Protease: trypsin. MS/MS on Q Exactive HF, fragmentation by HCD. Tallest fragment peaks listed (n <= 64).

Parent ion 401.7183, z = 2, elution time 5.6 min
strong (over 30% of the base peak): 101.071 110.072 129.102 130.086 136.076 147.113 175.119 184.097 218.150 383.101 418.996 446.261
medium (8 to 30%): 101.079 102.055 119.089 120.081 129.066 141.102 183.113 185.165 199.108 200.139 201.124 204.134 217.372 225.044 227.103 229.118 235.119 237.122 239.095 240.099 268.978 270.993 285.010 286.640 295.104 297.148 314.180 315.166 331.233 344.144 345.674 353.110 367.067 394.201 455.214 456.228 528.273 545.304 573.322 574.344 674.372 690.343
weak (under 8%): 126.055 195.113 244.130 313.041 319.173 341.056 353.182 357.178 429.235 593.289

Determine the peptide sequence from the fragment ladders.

Precursor record: m/z 401.7183 | charge 2+ | neutral mass 801.422 Da.

Series: y; read from: C-terminus; start: water plus a proton (19.018):
y1 147.113: +128.095 = K
y2 218.150: +71.037 = A
y3 331.233: +113.083 = L/I
y4 446.261: +115.028 = D
y 674.372: +228.111 = a gap that fits D + L/I, or E + V, or M + P (order open)
How far from the last y ion to MH+? 128.06 = a gap that fits Q, or A + G (order open)

From the N-terminus, the b series, with one proton (1.007) as its origin:
b 129.066: +128.059 = a gap that fits Q, or A + G (order open)
b 357.178: +228.112 = a gap that fits D + L/I, or E + V, or M + P (order open)

That gives [128.059][228.112]DLAK; these steps do not settle the rest. Read L as L or I.

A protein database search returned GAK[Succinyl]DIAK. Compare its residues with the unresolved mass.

GA weighs 128.059, for the gap of 128.059.
K[Succinyl] weighs 228.111, for the gap of 228.112.
The whole peptide comes to 801.423 Da, against 801.422 measured.

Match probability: 99%
Assignments:
| m/z | ion |
|---|---|
| 129.102 | y1-H2O |
| 147.113 | y1 |
| 130.086 | y1-NH3 |
| 101.071 | a2 |
| 218.150 | y2 |
| 446.261 | y4 |
| 129.066 | b2 |
| 201.124 | y2-NH3 |
| 674.372 | y5 |
| 331.233 | y3 |
| 200.139 | y2-H2O |
| 357.178 | b3 |
| 429.235 | y4-NH3 |